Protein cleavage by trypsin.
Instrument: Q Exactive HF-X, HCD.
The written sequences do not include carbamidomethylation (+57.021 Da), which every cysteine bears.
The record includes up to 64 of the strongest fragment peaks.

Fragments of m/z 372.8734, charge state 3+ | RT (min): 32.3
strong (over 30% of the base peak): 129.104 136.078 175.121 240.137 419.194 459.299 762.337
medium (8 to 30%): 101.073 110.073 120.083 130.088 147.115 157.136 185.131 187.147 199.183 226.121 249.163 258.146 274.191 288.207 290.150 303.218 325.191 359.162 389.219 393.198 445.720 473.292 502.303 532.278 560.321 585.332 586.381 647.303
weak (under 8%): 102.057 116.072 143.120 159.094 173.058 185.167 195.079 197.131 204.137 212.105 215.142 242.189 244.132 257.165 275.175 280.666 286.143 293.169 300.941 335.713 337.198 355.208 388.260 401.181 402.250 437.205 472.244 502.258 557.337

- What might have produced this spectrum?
  LLKDDIEDR [99%]

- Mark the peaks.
  102.06,imm(E)
175.12,y1
199.18,a2
290.15,y2
293.17,b5++
359.16,internal KDD
401.18,y3-H2O
419.19,y3
437.21,y7-NH3++
445.72,y7++
472.24,internal LKDD
502.26,y8++
532.28,y4
557.34,a5
585.33,b5
647.30,y5
762.34,y6

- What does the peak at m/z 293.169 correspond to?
  The m/z 293.169 peak is b5++, meaning the first 5 residues (LLKDD), charge 2+.

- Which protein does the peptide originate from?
  histidine kinase (RAK27_01990, A0AAW9K1Y0, Carnobacterium maltaromaticum), residues 354 to 362.